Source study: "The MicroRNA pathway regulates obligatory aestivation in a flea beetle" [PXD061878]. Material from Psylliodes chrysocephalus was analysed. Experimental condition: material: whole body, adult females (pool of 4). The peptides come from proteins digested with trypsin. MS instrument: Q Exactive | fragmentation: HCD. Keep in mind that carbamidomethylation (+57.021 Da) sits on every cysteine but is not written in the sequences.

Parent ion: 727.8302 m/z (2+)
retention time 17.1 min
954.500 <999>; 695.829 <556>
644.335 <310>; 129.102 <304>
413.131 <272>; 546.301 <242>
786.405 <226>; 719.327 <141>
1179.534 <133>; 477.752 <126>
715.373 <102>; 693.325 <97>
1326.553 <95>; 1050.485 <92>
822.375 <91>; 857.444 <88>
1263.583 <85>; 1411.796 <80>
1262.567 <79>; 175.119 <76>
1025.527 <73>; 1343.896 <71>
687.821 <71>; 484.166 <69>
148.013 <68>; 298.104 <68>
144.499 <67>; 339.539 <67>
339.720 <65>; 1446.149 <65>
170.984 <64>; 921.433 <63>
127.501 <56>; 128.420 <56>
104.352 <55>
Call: KM(+15.99)EEVEENFQR
Confidence: 99%
Formula: C60H95N17O23S; Calculated monoisotopic mass: 1453.6507 Da; Matched intensity: 28%; Bond coverage: 7 of 10; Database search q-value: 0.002; Protein's organism: Psylliodes chrysocephalus; Neutral mass: 1453.646 Da; Order not fixed by the main ion series: E7-Q10
Peak labels:
  175.119 y1+
  693.325 y5+
  822.375 y6+
  921.433 y7+
  1050.485 y8+
  1179.534 y9+
  1326.553 y10+
  1262.567 y10-CH4SO+
  695.829 precursor-CH4SO++
  719.327 precursor-NH3++